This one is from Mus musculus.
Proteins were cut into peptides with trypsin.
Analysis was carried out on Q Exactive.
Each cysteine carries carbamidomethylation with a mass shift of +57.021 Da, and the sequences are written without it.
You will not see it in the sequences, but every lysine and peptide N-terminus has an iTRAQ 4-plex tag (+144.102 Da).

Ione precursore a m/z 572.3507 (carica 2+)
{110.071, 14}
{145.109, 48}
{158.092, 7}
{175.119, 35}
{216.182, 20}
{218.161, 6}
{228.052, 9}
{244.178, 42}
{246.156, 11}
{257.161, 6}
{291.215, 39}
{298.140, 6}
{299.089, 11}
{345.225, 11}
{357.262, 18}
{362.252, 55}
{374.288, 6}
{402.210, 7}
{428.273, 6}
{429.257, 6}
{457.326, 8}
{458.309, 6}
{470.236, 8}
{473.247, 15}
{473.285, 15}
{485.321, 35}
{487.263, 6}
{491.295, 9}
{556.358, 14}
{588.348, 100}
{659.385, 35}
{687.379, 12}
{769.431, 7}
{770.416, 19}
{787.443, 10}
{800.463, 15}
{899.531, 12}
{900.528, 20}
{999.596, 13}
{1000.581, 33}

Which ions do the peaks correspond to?
| m/z | ion |
|---|---|
| 291.215 | y1 |
| 362.252 | y2 |
| 491.295 | y3 |
| 588.348 | y4 |
| 659.385 | y5 |
| 787.443 | y6 |
| 900.528 | y7 |
| 244.178 | b1 |
| 357.262 | b2 |
| 485.321 | b3 |
| 556.358 | b4 |
| 345.225 | y2-NH3 |
| 473.285 | y3-H2O |
| 769.431 | y6-H2O |
| 770.416 | y6-NH3 |
| 216.182 | a1 |
| 457.326 | a3 |
| 298.140 | int. APE |
| 145.109 | tag ion |

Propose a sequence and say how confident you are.
  VIQAPEAK - 99%